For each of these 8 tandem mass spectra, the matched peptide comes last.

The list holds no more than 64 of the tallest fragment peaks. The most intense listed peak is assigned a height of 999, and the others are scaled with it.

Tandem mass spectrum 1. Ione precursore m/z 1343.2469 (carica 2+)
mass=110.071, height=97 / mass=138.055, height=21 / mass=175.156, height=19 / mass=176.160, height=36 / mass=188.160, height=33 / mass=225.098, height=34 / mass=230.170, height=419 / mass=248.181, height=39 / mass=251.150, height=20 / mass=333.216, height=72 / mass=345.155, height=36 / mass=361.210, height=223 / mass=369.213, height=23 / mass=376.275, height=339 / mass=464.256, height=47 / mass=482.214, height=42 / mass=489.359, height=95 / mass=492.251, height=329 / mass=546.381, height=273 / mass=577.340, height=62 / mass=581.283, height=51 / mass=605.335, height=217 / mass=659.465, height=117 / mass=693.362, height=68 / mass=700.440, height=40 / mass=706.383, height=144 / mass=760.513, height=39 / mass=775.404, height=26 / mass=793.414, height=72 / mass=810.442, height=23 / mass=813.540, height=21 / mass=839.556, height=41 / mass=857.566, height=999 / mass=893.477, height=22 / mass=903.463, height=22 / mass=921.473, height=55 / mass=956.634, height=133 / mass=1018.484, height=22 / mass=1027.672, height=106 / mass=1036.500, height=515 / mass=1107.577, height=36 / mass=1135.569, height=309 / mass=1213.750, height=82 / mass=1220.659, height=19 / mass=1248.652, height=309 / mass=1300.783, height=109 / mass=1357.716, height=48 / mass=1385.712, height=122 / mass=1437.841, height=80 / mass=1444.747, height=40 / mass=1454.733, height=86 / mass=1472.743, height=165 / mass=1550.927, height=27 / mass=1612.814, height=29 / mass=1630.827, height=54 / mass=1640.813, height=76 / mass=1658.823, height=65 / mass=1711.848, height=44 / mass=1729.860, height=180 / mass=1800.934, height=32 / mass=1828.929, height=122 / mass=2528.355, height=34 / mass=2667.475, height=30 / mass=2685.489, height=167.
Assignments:
  376.28 y1
  489.36 y2
  546.38 y3
  659.47 y4
  760.51 y5
  857.57 y6
  956.63 y7
  1027.67 y8
  1213.75 y9
  1300.78 y10
  1437.84 y11
  1550.93 y12
  361.21 b1
  492.25 b2
  605.34 b3
  706.38 b4
  793.41 b5
  921.47 b6
  1036.50 b7
  1135.57 b8
  1248.65 b9
  1385.71 b10
  693.36 b10(2+)
  1472.74 b11
  1658.82 b12
  1729.86 b13
  1828.93 b14
  839.56 y6-18
  775.40 b5-18
  903.46 b6-18
  1018.48 b7-18
  1454.73 b11-18
  1640.81 b12-18
  1711.85 b13-18
  333.22 a1
  464.26 a2
  577.34 a3
  893.48 a6
  1107.58 a8
  1220.66 a9
  1357.72 a10
  1444.75 a11
  1630.83 a12
  1800.93 a14
  2685.49 parent
  225.10 internal-HS
  251.15 internal-LH
  345.16 internal-SWA
  369.21 internal-AVPT
  482.21 internal-HSWA
  110.07 imm(H)
  230.17 tag ion
Putative peptide: (tmt)-MMITSQDVLHSWAVPTLGLK(tmt)
Confidence in the match: 0.99
Modifications: a TMT 6/10/11-plex tag on the N-terminus and a TMT 6/10/11-plex tag on K20 | Formula: C116[13C]8H203N27[15N]2O32S2 | Bonds covered: 19 of 19 | Organism: Homo sapiens

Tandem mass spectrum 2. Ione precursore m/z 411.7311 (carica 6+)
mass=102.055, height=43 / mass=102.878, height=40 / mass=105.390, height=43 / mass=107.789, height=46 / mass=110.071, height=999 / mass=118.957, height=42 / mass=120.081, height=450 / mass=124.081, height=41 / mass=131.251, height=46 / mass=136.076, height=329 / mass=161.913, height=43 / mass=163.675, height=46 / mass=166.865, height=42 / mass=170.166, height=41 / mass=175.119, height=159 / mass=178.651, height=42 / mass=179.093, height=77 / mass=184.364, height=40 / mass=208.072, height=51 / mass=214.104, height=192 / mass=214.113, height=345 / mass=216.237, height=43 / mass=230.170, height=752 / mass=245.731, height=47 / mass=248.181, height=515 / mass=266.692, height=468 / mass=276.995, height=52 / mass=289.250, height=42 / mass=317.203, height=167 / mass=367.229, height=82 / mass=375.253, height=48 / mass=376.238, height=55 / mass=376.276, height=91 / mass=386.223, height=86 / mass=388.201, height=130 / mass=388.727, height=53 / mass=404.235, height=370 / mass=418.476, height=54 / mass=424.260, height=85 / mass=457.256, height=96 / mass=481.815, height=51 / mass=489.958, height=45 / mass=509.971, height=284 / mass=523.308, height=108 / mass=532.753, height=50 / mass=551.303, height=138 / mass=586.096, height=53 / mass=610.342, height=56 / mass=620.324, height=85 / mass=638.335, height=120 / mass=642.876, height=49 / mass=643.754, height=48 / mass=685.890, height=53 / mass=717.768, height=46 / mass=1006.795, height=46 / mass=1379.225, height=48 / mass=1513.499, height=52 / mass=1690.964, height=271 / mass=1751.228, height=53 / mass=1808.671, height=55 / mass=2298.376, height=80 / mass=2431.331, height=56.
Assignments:
  175.12 y1
  266.69 y2(2+)
  388.73 y4(2+)
  457.26 y5(2+)
  424.26 y6(3+)
  509.97 y9(3+)
  1690.96 y10
  317.20 b1
  404.24 b2
  551.30 b3
  638.34 b4
  388.20 b5(2+)
  386.22 b2-18
  620.32 b4-18
  532.75 b8-18(2+)
  376.24 a2
  523.31 a3
  610.34 a4
  102.06 imm(E)
  110.07 imm(H)
  120.08 imm(F)
  136.08 imm(Y)
  230.17 tag ion
Putative peptide: (tmt)-SSFSHYSGLK(tmt)HEDK(tmt)R
Confidence in the match: 0.99
Modifications: a TMT 6/10/11-plex tag on the N-terminus, a TMT 6/10/11-plex tag on K10 and a TMT 6/10/11-plex tag on K14 | Formula: C101[13C]12H176N27[15N]3O31 | Bonds covered: 11 of 14 | Organism: Homo sapiens

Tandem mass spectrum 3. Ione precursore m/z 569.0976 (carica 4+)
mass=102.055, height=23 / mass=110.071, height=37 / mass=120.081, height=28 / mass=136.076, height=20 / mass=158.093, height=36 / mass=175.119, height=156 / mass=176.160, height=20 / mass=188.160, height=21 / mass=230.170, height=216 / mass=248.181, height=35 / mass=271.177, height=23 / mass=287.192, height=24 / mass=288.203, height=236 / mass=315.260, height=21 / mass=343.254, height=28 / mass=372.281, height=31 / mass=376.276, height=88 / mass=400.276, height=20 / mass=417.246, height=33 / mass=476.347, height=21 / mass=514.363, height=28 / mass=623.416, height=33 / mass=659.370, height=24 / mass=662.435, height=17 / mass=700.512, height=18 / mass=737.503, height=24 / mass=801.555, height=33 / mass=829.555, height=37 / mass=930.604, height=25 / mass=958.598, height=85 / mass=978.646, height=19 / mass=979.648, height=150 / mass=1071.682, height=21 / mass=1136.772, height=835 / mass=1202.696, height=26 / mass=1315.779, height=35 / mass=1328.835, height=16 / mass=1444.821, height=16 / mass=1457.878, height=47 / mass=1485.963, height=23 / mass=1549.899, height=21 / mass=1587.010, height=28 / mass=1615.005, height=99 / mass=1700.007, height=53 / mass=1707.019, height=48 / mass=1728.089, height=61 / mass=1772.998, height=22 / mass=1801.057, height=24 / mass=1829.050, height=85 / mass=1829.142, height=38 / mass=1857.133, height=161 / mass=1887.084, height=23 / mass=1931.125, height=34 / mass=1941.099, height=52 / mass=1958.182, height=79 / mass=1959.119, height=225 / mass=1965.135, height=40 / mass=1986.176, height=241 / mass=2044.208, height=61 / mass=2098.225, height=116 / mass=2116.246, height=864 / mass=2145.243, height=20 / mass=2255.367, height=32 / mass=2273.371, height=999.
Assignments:
  175.12 y1
  288.20 y2
  417.25 y3
  659.37 y5
  1202.70 y8
  1315.78 y9
  1444.82 y10
  1931.13 y12
  343.25 b1
  700.51 b2
  829.56 b3
  958.60 b4
  1071.68 b5
  1485.96 b7
  1615.01 b8
  1728.09 b9
  1857.13 b10
  1986.18 b11
  158.09 y1-17
  271.18 y2-17
  315.26 a1
  801.56 a3
  930.60 a4
  1587.01 a8
  1829.14 a10
  1958.18 a11
  2273.37 parent
  102.06 imm(E)
  230.17 tag ion
Putative peptide: (tmt)-LK(tmt)EEIGK(tmt)ELEELR
Confidence in the match: 0.99
Modifications: a TMT 6/10/11-plex tag on the N-terminus, a TMT 6/10/11-plex tag on K2 and a TMT 6/10/11-plex tag on K7 | Formula: C93[13C]12H180N21[15N]3O30 | Bonds covered: 11 of 12 | Organism: Homo sapiens

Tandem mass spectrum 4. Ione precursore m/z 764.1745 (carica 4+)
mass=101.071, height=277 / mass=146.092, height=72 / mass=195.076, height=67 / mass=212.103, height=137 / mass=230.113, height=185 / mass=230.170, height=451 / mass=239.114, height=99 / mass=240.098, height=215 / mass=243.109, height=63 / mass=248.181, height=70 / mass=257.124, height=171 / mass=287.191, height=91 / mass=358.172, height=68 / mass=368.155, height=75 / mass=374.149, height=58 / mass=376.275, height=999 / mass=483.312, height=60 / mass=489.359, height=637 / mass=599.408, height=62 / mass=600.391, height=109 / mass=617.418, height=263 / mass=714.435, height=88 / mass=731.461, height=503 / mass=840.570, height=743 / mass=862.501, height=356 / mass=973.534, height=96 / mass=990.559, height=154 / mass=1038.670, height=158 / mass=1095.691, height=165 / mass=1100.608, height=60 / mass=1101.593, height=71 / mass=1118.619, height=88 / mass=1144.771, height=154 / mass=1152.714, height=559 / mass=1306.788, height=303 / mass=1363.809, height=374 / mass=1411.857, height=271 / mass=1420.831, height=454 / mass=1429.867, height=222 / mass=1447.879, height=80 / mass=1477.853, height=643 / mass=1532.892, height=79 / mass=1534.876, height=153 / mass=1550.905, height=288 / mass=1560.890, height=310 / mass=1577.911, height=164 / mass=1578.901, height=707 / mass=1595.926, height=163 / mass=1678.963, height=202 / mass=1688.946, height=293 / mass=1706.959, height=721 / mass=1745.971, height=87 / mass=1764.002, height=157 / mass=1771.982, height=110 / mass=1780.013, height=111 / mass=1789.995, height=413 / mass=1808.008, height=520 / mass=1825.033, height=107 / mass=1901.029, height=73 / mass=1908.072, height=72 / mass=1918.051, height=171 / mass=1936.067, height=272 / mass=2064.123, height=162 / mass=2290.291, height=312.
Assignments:
  376.28 y1
  489.36 y2
  617.42 y3
  731.46 y4
  862.50 y5
  990.56 y6
  1118.62 y7
  287.19 b1
  483.31 b3
  840.57 b4
  1038.67 b6
  1095.69 b7
  1152.71 b8
  1306.79 b10
  1363.81 b11
  1420.83 b12
  1477.85 b13
  1578.90 b14
  1706.96 b15
  1808.01 b16
  1936.07 b17
  2064.12 b18
  599.41 y3-18
  600.39 y3-17
  714.44 y4-17
  973.53 y6-17
  1101.59 y7-17
  1560.89 b14-18
  1688.95 b15-18
  1790.00 b16-18
  1918.05 b17-18
  1550.91 a14
  1678.96 a15
  1780.01 a16
  1908.07 a17
  212.10 internal-GGP
  230.11 internal-TQ
  243.11 internal-NQ
  257.12 internal-QQ
  358.17 internal-QTQ
  374.15 internal-QMN
  101.07 imm(Q)
  230.17 tag ion
Putative peptide: (tmt)-GPVK(tmt)PTGGPGGGGTQTQQQMNQLK(tmt)
Confidence in the match: 0.99
Modifications: a TMT 6/10/11-plex tag on the N-terminus, a TMT 6/10/11-plex tag on K4 and a TMT 6/10/11-plex tag on K24 | Formula: C122[13C]12H224N35[15N]3O40S | Bonds covered: 20 of 23 | Organism: Homo sapiens

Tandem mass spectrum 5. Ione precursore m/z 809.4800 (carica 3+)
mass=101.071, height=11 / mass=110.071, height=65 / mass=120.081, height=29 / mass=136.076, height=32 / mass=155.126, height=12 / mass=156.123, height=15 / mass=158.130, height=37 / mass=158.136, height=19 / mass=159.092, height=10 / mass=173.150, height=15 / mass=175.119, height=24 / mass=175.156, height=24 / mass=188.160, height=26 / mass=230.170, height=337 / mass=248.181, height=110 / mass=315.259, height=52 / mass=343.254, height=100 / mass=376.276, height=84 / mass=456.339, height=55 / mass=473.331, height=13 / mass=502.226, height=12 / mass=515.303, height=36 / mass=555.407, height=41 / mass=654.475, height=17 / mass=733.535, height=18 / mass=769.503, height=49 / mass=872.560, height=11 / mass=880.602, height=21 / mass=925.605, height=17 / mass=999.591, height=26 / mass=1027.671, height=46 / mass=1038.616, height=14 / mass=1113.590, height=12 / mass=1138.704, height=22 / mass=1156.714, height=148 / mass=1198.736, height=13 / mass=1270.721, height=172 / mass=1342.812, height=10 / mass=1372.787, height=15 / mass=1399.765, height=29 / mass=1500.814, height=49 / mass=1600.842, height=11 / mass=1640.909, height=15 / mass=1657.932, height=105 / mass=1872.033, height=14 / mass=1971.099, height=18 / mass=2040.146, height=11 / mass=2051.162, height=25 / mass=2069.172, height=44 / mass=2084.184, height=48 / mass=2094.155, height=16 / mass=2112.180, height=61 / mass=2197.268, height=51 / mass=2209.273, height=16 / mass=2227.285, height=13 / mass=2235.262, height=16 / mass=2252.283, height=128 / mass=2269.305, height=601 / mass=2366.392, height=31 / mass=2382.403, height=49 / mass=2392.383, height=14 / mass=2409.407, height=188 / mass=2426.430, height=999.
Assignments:
  376.28 y1
  733.54 y2
  880.60 y3
  1027.67 y4
  1156.71 y5
  1372.79 y7
  1657.93 y9
  1872.03 y11
  1971.10 y12
  2084.18 y13
  343.25 b1
  456.34 b2
  555.41 b3
  654.48 b4
  769.50 b5
  925.61 b6
  1270.72 b9
  1399.77 b10
  2051.16 b13
  1138.70 y5-18
  1640.91 y9-17
  315.26 a1
  2426.43 parent
  502.23 internal-DRET
  120.08 imm(F)
  230.17 tag ion
Putative peptide: (tmt)-LLVVDRETDEFFK(tmt)K(tmt)
Confidence in the match: 0.99
Modifications: a TMT 6/10/11-plex tag on the N-terminus, a TMT 6/10/11-plex tag on K13 and a TMT 6/10/11-plex tag on K14 | Formula: C104[13C]12H187N22[15N]3O30 | Bonds covered: 12 of 13 | Organism: Homo sapiens

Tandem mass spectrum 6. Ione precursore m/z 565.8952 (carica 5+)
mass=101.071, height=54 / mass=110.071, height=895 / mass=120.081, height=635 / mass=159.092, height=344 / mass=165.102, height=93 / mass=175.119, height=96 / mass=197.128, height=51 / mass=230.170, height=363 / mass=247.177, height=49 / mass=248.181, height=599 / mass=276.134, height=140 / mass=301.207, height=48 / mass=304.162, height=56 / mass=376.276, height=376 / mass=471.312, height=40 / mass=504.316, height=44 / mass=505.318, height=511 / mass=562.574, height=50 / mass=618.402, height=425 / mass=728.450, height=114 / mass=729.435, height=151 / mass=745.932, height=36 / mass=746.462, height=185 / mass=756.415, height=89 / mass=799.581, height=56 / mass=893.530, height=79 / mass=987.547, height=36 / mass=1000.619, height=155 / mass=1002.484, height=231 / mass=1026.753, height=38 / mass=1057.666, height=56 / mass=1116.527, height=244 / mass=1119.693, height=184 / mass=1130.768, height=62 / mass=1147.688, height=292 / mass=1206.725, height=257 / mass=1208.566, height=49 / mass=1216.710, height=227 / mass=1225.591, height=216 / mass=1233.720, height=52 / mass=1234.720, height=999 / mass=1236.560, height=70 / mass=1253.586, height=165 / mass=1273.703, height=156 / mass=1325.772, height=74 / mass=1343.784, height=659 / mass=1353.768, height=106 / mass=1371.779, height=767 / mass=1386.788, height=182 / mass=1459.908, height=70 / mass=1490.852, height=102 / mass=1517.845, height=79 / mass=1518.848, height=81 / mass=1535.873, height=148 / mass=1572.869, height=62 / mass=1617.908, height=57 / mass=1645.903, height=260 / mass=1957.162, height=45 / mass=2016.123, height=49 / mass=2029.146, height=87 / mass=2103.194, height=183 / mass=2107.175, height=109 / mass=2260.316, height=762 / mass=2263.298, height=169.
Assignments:
  175.12 y1
  756.42 y6
  1273.70 y8
  1386.79 y9
  1572.87 y10
  1002.48 b6
  1116.53 b7
  1253.59 b8
  1236.56 b8-17
  1225.59 b15-17(2+)
  110.07 imm(H)
  159.09 imm(W)
  230.17 tag ion
Putative peptide: (tmt)-ERWGEDNHWIC(cam)K(tmt)PWNLAR
Confidence in the match: 0.90
Modifications: a TMT 6/10/11-plex tag on the N-terminus, carbamidomethylation on C11 and a TMT 6/10/11-plex tag on K12 | Formula: C122[13C]8H191N35[15N]2O32S | Bonds covered: 7 of 17 | Organism: Homo sapiens

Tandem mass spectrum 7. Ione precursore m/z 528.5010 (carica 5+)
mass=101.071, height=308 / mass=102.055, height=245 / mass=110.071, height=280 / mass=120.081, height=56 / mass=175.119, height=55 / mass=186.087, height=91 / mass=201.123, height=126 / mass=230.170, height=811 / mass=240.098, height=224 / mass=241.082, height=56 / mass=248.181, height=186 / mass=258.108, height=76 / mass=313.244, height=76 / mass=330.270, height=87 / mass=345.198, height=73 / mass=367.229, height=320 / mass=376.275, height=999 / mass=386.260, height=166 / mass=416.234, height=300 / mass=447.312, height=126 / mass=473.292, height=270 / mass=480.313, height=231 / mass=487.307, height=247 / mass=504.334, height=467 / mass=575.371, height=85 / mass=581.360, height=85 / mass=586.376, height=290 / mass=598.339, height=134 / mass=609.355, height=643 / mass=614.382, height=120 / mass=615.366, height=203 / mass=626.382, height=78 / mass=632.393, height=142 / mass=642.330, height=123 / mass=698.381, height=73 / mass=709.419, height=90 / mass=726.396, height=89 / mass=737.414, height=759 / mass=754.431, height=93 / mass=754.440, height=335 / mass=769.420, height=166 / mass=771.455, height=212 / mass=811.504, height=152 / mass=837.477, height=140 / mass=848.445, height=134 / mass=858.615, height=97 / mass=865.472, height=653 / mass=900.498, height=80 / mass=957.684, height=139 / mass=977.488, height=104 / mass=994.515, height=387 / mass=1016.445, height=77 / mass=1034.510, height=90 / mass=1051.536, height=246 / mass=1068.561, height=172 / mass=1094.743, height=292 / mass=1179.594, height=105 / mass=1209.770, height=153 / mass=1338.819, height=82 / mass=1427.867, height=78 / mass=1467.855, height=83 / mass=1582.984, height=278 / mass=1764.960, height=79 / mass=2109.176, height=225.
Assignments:
  376.28 y1
  504.33 y2
  632.39 y3
  367.23 b1
  480.31 b2
  609.36 b3
  737.41 b4
  865.47 b5
  994.52 b6
  1051.54 b7
  1179.59 b8
  1764.96 b11
  614.38 y3-18
  615.37 y3-17
  848.45 b5-17
  977.49 b6-17
  1034.51 b7-17
  581.36 a3
  709.42 a4
  837.48 a5
  186.09 internal-GQ
  240.10 internal-EQ-18
  258.11 internal-EQ
  473.29 internal-K(tmt)D
  586.38 internal-LK(tmt)D
  101.07 imm(Q)
  102.06 imm(E)
  110.07 imm(H)
  230.17 tag ion
Putative peptide: (tmt)-HLEQQEGQLK(tmt)DLEQQK(tmt)
Confidence in the match: 0.99
Modifications: a TMT 6/10/11-plex tag on the N-terminus, a TMT 6/10/11-plex tag on K10 and a TMT 6/10/11-plex tag on K16 | Formula: C106[13C]12H195N28[15N]3O36 | Bonds covered: 12 of 15 | Organism: Homo sapiens

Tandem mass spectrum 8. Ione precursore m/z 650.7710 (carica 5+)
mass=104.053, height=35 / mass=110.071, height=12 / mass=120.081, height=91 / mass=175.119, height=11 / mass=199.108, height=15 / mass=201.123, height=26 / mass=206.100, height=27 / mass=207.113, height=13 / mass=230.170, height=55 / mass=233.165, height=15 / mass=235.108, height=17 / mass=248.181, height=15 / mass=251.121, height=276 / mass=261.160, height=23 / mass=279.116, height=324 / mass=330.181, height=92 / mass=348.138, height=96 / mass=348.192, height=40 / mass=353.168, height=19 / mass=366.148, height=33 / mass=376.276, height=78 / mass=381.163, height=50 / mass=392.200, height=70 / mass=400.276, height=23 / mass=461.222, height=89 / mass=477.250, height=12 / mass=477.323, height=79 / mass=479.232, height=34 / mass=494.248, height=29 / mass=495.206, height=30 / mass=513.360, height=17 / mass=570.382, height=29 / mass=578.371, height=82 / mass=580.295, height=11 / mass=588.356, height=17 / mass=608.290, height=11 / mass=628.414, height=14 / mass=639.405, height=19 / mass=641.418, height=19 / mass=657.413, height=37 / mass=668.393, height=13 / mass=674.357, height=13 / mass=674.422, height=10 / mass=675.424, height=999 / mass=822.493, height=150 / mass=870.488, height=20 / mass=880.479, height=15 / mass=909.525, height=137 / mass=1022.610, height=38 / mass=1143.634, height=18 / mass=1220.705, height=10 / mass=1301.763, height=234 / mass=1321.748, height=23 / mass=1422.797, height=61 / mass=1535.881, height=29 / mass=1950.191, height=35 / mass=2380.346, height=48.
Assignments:
  175.12 y1
  880.48 y8
  1220.71 y11
  1321.75 y12
  1422.80 y13
  1535.88 y14
  2380.35 y19
  400.28 b2
  513.36 b3
  570.38 b4
  641.42 b5
  870.49 b7
  110.07 imm(H)
  120.08 imm(F)
  230.17 tag ion
Putative peptide: (tmt)-AVLGANDPEK(tmt)NFLTTAIRPHGIFGPR
Confidence in the match: 0.90
Modifications: a TMT 6/10/11-plex tag on the N-terminus and a TMT 6/10/11-plex tag on K10 | Formula: C142[13C]8H239N39[15N]2O39 | Bonds covered: 11 of 25 | Organism: Homo sapiens

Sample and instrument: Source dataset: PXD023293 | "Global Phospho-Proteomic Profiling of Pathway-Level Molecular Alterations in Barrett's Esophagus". Species of origin: Homo sapiens. For digestion, trypsin was used. For these measurements the instrument was Q Exactive HF-X. Charge deconvolution was applied to those fragments whose charge was readable.